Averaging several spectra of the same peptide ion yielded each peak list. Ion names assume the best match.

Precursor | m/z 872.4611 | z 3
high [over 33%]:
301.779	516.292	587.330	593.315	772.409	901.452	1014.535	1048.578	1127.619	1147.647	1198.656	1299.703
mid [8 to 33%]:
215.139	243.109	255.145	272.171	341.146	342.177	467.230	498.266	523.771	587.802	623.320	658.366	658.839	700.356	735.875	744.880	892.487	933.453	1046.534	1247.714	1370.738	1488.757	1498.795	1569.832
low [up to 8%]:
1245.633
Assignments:
516.292,y4
901.452,y8
1014.535,y9
593.315,b5
772.409,y7
587.330,y5
1127.619,y10
1299.703,y12
1198.656,y11
658.366,y6
272.171,y2
467.230,b8(2+)
700.356,b14-H2O(2+)
1370.738,y13
1498.795,y15
623.320,b12(2+)
735.875,b15-H2O(2+)
744.880,b15(2+)
1569.832,y16
1046.534,b9
523.771,b9(2+)
933.453,b8
658.839,b13(2+)
342.177,int. PFP
587.802,b11(2+)
341.146,int. PNE
255.145,y2-NH3
1488.757,b15
1245.633,b12
Putative IDs:
#1 IRGEHPNEIAGAATALLENAAPFPR, 0.99
Modified residues: none
Theoretical neutral mass: 2614.3616 Da
From protein: Bifunctional protein TrpGD (trpGD, P00904)
Position in protein: 244-268

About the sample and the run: Origin (species): Escherichia coli. The technique used to fragment the peptides was HCD.